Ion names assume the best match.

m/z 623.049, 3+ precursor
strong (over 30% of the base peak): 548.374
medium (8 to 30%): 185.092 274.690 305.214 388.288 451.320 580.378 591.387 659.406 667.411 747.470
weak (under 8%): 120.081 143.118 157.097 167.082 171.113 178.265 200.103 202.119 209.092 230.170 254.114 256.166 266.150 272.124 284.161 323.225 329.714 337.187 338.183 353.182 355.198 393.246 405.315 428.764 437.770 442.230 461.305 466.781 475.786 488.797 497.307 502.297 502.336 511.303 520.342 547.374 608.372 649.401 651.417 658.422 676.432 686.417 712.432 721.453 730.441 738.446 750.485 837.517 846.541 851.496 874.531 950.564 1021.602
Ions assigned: 451.320: y1; 548.374: y2; 274.690: y2²⁺; 676.432: y3; 747.470: y4; 846.541: y5; 580.378: b2; 667.411: b3; 851.496: b5; 950.564: b6; 475.786: b6²⁺; 1021.602: b7; 511.303: b7²⁺; 658.422: y3-H2O; 659.406: y3-NH3; 730.441: y4-NH3; 649.401: b3-H2O; 466.781: b6-H2O²⁺; 502.297: b7-H2O²⁺; 143.118: int(VA-CO); 157.097: int(SP-CO); 167.082: int(SP-H2O); 171.113: int(VA); 185.092: int(SP); 200.103: int(AQ); 254.114: int(SPS-H2O); 266.150: int(PSV-H2O); 272.124: int(SPS); 284.161: int(PSV); 355.198: int(PSVA); 520.342: int(K[+304.2071]S); 120.081: imm. F; 305.214: tag ion
Peptide candidates:
  FK[+304.2071]SPSVAVAQPK[+304.2071] - 0.99
Mods: a TMTpro tag on K2 and a TMTpro tag on K12
Matched intensity: 73%
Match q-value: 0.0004
From protein: Electrogenic aspartate/glutamate antiporter SLC25A12, mitochondrial (Slc25a12, Q8BH59)
Position in protein: 660-671

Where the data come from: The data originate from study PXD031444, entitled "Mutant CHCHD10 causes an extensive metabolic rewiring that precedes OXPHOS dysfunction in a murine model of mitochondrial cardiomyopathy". Material from Mus musculus was analysed. The digestion used trypsin. The instrument was Orbitrap Fusion Lumos, and the fragmentation method was HCD.